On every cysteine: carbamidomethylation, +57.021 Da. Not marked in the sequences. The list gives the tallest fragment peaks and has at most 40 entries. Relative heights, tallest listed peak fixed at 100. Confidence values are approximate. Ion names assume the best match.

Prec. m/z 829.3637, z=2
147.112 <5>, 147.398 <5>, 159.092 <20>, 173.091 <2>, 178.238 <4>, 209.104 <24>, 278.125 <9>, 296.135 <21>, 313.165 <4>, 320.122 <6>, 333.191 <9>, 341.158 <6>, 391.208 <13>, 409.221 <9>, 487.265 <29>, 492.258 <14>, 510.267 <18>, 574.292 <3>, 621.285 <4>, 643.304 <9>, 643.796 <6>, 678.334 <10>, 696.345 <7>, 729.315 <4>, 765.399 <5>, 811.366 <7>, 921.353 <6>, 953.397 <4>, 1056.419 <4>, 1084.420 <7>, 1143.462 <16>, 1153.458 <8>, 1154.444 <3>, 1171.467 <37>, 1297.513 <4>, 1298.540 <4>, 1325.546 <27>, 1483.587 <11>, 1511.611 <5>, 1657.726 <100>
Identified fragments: 147.112 y1, 333.191 y2, 487.265 y4, 574.292 y5, 643.304 y10²⁺, 729.315 y12²⁺, 921.353 b8, 1084.420 b9, 1171.467 b10, 1325.546 b12, 1511.611 b13, 1153.458 b10-H2O, 1154.444 b10-NH3, 173.091 a2, 1143.462 a10, 1657.726 prec, 341.158 int. PGW, 159.092 imm. W
First choice: AEGDYRDNYSPGWK - very high
Modified residues: none; Calculated monoisotopic mass: 1656.7168 Da; Error: -2.4 ppm; Intensity explained: 61%; Backbone bonds with an ion: 7 of 13; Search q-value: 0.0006; Stretches of unproven order: A1-E2, G3-D4, Y5-N8, P11-G12

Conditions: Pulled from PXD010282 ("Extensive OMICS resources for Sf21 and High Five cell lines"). The study covers Spodoptera frugiperda and Trichoplusia ni. Sample details: strain: High Five; material: cells; extract: tryptic peptides, high pH reversed-phase prefractionated; method: MaxQuant Andromeda peak list, HCD FTMS. Protease for the digest: trypsin. Fragments with a clear isotope pattern were recalculated as singly charged ions.